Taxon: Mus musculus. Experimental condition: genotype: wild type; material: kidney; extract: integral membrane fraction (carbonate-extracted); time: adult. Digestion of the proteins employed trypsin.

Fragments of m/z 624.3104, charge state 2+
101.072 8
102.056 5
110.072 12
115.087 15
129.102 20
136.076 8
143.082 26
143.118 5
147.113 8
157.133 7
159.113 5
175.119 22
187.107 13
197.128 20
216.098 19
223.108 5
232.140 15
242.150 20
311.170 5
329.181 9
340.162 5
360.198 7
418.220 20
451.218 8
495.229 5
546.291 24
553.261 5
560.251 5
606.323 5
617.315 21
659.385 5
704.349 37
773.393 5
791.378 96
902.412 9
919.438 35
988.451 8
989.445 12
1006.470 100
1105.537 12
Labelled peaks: 1006.470 is y9 | 791.378 is y7 | 704.349 is y6 | 919.438 is y8 | 143.082 is b2 | 175.119 is y1 | 617.315 is y5 | 242.150 is b3 | 418.220 is y3 | 216.098 is int SQ | 232.140 is y2 | 115.087 is a2 | 187.107 is int VS | 1105.537 is y10 | 989.445 is y9-NH3 | 329.181 is b4 | 902.412 is y8-NH3 | 988.451 is y9-H2O | 101.072 is imm. Q | 451.218 is y8-H2O++ | 311.170 is b4-H2O | 159.113 is int VS-CO | 495.229 is y9-NH3++
Possible peptides: {"AAVSQSSAQWGR": "99%"}
Chemical formula: C52H82N18O18
Precursor mass error: +0.6 ppm
Intensity explained: 78%
Bonds covered: 9 of 11
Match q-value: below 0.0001
Measured neutral mass: 1246.606 Da
Residues whose order the peaks leave open: A8-Q9